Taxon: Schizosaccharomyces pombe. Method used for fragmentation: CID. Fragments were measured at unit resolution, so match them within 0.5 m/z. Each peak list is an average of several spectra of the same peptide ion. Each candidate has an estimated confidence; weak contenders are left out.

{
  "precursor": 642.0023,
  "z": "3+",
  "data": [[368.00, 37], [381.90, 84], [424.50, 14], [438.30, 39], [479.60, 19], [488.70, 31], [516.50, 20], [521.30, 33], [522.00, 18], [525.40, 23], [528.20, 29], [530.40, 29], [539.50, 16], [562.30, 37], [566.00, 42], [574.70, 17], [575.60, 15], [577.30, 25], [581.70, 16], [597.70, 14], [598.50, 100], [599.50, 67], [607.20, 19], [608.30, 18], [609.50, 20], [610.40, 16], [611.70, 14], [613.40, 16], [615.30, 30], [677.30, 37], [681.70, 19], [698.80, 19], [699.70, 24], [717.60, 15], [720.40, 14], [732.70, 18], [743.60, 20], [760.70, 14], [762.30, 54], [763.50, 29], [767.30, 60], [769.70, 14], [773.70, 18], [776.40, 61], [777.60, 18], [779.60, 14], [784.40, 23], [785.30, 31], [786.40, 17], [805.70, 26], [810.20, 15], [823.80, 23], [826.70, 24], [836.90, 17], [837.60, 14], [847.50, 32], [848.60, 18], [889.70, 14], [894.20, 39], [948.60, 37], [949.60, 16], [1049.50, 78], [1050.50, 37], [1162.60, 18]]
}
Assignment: HNIYPHITTAVDTSNIK, probability 99%
Elemental formula: C85H134N24O27 | Monoisotopic mass: 1922.9850 Da | Matched intensity: 48% | Protein match: Guanine nucleotide-binding protein alpha-2 subunit (gpa2, Q04665) | Position in protein: 317-333 | Residues the ladder does not order: I3-Y4, P5-H6, T13-I16
Peak assignments:
381.90 → b6^2
424.50 → y8^2
438.30 → b7^2
488.70 → b8^2
525.40 → y10^2
528.20 → b4
530.40 → b9-H2O^2
539.50 → b9^2
562.30 → y5
574.70 → b10^2
581.70 → y11^2
615.30 → b11-H2O^2
677.30 → y6
698.80 → y13^2
762.30 → b6
776.40 → y7
777.60 → y7 isotope
836.90 → y15^2
847.50 → y8
848.60 → y8 isotope
889.70 → b16^2
894.20 → y16^2
948.60 → y9
949.60 → y9 isotope
1049.50 → y10
1050.50 → y10 isotope
1162.60 → y11